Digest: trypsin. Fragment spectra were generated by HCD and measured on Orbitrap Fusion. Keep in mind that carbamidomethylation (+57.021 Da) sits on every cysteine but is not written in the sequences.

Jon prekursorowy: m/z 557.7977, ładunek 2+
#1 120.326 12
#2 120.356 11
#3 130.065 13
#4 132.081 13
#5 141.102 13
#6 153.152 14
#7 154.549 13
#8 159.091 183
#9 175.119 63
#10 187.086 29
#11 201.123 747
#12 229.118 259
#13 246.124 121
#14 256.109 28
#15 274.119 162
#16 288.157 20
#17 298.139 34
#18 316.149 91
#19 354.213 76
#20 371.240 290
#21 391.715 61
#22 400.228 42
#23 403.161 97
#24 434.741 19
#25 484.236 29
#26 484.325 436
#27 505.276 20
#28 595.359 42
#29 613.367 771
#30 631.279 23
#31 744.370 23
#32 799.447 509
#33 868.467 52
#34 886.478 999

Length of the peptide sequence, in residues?
9 residues in total.

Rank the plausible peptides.
1. DLSWELPVR (high, 99%)

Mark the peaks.
* 886.478 = y7
* 613.367 = y5
* 201.123 = a2
* 799.447 = y6
* 484.325 = y4
* 371.240 = y3
* 229.118 = b2
* 159.091 = imm(W)
* 274.119 = SW internal
* 246.124 = SW-CO internal
* 403.161 = SWE internal
* 316.149 = b3
* 354.213 = y3-NH3
* 175.119 = y1
* 391.715 = y6-NH3++
* 868.467 = y7-H2O
* 400.228 = y6++
* 595.359 = y5-H2O
* 298.139 = b3-H2O
* 256.109 = SW-H2O internal
* 631.279 = b5
* 288.157 = a3
* 434.741 = y7-H2O++

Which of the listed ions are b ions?
b2, b3 and b5.

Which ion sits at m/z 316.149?
The peak at m/z 316.149 comes from b3, that is, the first 3 residues (DLS), charge 1+.